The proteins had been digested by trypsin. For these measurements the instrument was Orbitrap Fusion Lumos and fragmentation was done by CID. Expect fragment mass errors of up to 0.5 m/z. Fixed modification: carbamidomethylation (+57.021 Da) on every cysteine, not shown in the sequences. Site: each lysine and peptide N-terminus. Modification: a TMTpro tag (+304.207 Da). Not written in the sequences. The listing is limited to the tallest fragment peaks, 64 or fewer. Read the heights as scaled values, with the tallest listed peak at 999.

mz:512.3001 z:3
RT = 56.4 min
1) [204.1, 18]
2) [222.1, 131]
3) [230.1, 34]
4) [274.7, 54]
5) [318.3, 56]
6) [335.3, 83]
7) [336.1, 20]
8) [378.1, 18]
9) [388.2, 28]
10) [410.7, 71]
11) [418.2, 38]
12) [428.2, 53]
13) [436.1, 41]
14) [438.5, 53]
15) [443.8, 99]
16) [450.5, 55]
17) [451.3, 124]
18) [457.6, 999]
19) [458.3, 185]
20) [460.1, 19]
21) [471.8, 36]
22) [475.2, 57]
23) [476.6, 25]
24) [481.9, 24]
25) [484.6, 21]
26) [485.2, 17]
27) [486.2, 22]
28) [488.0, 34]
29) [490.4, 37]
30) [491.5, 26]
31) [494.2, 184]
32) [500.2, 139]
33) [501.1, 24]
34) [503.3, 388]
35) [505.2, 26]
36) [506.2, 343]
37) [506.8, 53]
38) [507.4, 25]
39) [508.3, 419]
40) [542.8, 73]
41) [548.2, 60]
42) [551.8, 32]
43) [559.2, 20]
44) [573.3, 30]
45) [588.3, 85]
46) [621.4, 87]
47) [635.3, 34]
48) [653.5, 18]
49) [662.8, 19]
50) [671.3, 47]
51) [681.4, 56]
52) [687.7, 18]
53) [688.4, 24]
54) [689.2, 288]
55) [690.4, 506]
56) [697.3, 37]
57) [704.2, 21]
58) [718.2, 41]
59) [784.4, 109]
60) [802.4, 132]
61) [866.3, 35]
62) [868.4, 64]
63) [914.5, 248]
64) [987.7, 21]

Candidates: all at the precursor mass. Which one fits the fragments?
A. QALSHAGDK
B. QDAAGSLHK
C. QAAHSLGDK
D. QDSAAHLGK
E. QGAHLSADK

Option D. How many b and y ions does each candidate match? 6 for A, 9 for B, 4 for C, 12 for D and 6 for E.

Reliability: secure
Assignments:
  451.3 y1
  457.6 b6²⁺
  494.2 y7²⁺
  506.2 prec-H2O³⁺
  508.3 y2
  548.2 b2
  551.8 y8²⁺
  621.4 y3
  635.3 b3
  688.4 b4-H2O
  914.5 b6